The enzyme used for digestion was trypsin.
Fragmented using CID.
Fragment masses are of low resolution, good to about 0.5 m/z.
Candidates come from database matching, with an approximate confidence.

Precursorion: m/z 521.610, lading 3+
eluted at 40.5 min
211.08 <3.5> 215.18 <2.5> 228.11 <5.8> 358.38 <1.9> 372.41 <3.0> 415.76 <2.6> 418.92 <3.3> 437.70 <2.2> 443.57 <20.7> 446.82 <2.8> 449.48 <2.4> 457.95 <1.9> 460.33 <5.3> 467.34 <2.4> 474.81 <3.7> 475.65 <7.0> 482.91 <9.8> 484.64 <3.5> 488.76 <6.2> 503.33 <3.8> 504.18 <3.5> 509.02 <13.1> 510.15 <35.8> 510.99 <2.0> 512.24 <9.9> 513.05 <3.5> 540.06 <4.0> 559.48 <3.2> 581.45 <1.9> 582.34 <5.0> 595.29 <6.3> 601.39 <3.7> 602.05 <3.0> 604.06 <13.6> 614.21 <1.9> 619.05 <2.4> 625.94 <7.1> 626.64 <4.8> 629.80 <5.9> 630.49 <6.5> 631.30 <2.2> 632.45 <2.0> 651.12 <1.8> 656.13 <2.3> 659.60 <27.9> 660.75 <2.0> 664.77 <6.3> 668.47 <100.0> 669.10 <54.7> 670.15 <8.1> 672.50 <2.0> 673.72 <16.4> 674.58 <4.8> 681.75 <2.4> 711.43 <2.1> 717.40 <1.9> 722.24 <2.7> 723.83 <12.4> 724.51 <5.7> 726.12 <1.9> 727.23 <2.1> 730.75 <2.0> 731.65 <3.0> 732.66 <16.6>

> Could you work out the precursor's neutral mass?
Computed: 1561.808 Da. Method: (m/z − 1.00728) × 3.

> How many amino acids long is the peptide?
A total of 12 residues.

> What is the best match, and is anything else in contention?
VQEQELLQKYER (99%)

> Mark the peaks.
595.29: y4, 604.06: y9^2+, 668.47: y10^2+, 732.66: y11^2+, 228.11: b2, 727.23: b6, 659.60: y10-18^2+, 482.91: y11-18^3+ or y11-17^3+, 723.83: y11-17^2+ or y11-18^2+

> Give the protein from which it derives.
MICOS complex subunit MIC60 (A0A8W8IMY3), residues 441 to 452 (shared; other genes: 4).

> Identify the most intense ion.
The peak at m/z 668.47 is assigned to y10^2+, which represents the last 10 residues (EQELLQKYER), charge 2+.